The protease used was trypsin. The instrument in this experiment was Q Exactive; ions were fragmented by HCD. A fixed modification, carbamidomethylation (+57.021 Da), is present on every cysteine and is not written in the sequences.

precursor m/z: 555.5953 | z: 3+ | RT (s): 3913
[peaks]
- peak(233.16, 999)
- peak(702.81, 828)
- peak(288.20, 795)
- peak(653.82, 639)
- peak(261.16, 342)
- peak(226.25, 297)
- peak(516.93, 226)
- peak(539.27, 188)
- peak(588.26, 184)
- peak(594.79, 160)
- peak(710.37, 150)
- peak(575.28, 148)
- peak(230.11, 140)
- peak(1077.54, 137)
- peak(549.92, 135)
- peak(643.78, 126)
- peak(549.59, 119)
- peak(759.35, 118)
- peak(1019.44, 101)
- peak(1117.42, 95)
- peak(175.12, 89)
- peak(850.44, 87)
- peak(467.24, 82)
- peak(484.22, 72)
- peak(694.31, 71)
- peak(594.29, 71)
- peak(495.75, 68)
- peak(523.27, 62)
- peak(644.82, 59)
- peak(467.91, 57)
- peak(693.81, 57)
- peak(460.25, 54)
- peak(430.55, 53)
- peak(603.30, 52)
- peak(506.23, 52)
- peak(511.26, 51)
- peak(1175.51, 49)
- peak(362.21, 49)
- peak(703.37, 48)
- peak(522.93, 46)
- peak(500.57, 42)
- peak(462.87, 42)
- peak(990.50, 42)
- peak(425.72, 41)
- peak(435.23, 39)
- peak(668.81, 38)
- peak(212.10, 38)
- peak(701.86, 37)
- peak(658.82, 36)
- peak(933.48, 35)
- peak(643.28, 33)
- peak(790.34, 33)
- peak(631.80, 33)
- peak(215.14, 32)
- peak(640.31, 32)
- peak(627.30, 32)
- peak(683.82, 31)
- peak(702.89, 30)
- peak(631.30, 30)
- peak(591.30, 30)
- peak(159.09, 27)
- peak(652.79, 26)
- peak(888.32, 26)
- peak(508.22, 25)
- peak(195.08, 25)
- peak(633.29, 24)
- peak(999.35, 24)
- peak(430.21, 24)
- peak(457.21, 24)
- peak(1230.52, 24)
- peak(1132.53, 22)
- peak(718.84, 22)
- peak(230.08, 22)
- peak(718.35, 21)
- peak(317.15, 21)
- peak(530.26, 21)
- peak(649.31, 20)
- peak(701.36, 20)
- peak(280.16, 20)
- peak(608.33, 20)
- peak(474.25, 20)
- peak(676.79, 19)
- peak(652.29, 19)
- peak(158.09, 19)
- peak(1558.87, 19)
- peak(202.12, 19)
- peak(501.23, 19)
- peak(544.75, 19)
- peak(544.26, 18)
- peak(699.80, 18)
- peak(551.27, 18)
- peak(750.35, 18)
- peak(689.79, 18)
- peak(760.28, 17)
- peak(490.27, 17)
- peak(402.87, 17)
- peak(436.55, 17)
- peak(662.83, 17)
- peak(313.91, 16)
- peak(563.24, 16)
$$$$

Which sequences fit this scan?
FLTQSGT(ph)FKDGDLR
Estimated probability: 99%

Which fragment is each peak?
ion	m/z
a2	233.16
y12++	702.81
y2	288.20
y12-H3PO4++	653.82
b2	261.16
y10-H3PO4++	539.27
y10++	588.26
y13-H3PO4++	710.37
y5	575.28
int. TQ	230.11
y10-H3PO4	1077.54
precursor-NH3+++	549.92
y11-NH3++	643.78
precursor-H2O+++	549.59
y13++	759.35
y1	175.12
y7	850.44
y8-H3PO4++	467.24
y12-H2O++ isotope	694.31
y9-H3PO4++	495.75
precursor-H3PO4+++ isotope	523.27
y12-H2O++	693.81
y4	460.25
y11-H3PO4++	603.30
y10	1175.51
b3	362.21
y6	703.37
precursor-H3PO4+++	522.93
y9-H3PO4	990.50
y7++	425.72
int. TQ-H2O	212.10
y8-H3PO4	933.48
y11-H2O++	643.28
int. LT	215.14
b12-H3PO4++	640.31
y11++ isotope	652.79
int. TQS	317.15
y11++	652.29
y1-NH3	158.09
y3++	202.12
y9++	544.75
y13-H2O++	750.35
b4	490.27

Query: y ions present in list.
y1, y2, y3, y4, y5, y6, y7, y9, y10, y11, y12 and y13.

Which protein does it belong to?
Mitogen-activated protein kinase kinase 1 (MKK1, Q94A06), residues 23 to 36 (other genes whose proteins hold it: 3).

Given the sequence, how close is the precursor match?
By calculation the m/z is 555.5942, which means an error of +2.0 ppm.